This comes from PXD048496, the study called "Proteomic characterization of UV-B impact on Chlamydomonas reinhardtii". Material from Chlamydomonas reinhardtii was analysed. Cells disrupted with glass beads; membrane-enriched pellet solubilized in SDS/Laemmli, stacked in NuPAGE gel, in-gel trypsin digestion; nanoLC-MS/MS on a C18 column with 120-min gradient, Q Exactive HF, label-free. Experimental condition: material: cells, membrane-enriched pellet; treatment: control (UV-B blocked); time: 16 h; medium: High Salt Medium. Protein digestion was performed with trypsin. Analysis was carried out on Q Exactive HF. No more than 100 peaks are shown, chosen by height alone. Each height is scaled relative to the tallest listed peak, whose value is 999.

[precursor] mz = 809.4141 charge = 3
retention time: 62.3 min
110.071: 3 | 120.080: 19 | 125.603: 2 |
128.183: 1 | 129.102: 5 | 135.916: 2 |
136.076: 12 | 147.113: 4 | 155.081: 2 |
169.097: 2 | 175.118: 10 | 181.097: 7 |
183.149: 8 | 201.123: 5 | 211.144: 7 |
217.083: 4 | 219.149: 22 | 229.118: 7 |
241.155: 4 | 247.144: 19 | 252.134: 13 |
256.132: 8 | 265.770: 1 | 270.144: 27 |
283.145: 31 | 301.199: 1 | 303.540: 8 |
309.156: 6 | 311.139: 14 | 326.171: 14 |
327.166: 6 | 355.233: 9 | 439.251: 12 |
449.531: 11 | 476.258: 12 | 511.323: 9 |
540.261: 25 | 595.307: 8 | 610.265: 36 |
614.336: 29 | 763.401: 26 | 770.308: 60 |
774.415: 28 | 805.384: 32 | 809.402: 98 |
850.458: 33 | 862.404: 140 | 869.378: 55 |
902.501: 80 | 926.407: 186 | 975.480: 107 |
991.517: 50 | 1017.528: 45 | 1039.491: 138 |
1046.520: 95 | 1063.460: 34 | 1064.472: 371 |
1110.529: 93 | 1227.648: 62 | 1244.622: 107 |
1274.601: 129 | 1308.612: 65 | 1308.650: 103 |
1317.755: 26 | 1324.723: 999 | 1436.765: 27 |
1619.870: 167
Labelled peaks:
mz,ion
175.118,y1 +R
774.415,y7
902.501,y8 +K
1017.528,y9 +D
1227.648,y11 +PL
614.336,y11 2+
1324.723,y12 +P
850.458,y15 2+ +FVE
247.144,b2 +VF
1436.765,y13-NH3
219.149,a2
326.171,VEP internal
120.080,immonium F
136.076,immonium Y
Peptide: VFTDTYFVEPPLDKDTAQLAR 0.90
PTMs: none | Molecular formula: C111H168N26O35 | Theoretical neutral mass: 2425.2165 Da | Precursor error: +1.6 ppm | Cleavages seen: 8 of 20 | Protein: Putative D-lactate dehydrogenase (CHLRE_07g324550v5, B0LUZ5) | Protein's organism: Chlamydomonas reinhardtii | Neutral mass: 2425.220 Da